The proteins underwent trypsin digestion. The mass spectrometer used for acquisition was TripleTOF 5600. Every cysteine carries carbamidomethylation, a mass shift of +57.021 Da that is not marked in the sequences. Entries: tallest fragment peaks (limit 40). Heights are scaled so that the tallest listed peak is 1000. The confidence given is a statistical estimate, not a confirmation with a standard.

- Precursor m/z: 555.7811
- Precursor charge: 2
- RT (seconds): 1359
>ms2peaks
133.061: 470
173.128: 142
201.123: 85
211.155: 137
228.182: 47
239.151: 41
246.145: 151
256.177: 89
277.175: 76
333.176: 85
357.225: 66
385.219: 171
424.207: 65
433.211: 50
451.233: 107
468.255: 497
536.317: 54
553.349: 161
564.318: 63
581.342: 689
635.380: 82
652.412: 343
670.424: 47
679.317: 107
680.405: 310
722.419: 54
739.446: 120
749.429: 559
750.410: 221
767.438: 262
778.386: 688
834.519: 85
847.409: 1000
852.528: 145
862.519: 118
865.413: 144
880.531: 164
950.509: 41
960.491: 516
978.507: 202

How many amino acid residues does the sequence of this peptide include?
A total of 9 residues.

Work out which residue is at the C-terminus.
Residue: asparagine (N).

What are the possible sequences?
RVET(ph)LVSIN
Confidence: confident
Other possibilities: none

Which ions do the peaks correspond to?
y1 +N (133.06), y2 +I (246.15), y3 +S (333.18), b2 +RV (256.18), b3 +E (385.22), b5 +T(ph)L (679.32), b6 +V (778.39), b7 +S (865.41), b7++ (433.21), b8 +I (978.51), b2-NH3 (239.15), b4-H3PO4 (468.26), b5-H3PO4 (581.34), b6-H3PO4 (680.41), b7-H3PO4 (767.44), b7-H2O (847.41), b7-H2O++ (424.21), b8-H3PO4 (880.53), b8-H2O (960.49), a2 (228.18), a3 (357.23), a8 (950.51), SI-CO internal (173.13), SI internal (201.12)

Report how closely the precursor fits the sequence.
The calculated m/z comes out at 555.7814, for an error of -0.5 ppm.